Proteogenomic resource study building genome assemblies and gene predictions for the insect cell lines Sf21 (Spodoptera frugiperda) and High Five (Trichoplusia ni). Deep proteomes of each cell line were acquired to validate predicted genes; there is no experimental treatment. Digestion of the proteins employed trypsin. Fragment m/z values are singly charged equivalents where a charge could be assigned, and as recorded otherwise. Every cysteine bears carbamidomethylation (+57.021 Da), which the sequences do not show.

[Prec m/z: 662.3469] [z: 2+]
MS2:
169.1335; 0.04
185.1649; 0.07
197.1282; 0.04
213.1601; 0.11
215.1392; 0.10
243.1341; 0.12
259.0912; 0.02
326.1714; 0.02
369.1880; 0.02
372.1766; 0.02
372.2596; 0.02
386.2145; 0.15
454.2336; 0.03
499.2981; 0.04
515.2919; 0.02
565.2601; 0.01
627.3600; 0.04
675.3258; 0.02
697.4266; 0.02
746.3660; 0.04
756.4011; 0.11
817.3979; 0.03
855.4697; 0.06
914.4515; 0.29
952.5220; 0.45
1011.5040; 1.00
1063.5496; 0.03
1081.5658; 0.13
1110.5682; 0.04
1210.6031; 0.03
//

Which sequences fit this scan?
- IEEPVEQIPNR	very high, 99%

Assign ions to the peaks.
m/z 169.1335: internal PV-CO
m/z 197.1282: internal PV
m/z 215.1392: a2
m/z 243.1341: b2
m/z 259.0912: internal EE
m/z 326.1714: internal EPV
m/z 369.1880: y3-NH3
m/z 372.1766: b3
m/z 386.2145: y3
m/z 454.2336: internal PVEQ
m/z 499.2981: y4
m/z 627.3600: y5
m/z 756.4011: y6
m/z 855.4697: y7
m/z 952.5220: y8
m/z 1063.5496: y9-H2O
m/z 1081.5658: y9
m/z 1210.6031: y10

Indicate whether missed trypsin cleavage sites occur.
No missed sites.

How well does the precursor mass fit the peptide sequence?
That is an error of -2.9 ppm, since the calculated m/z is 662.3488.

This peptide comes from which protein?
UHRF1-binding protein 1-like isoform X1 (LOC113499881, A0A7E5W6I3, Trichoplusia ni), residues 277 to 287.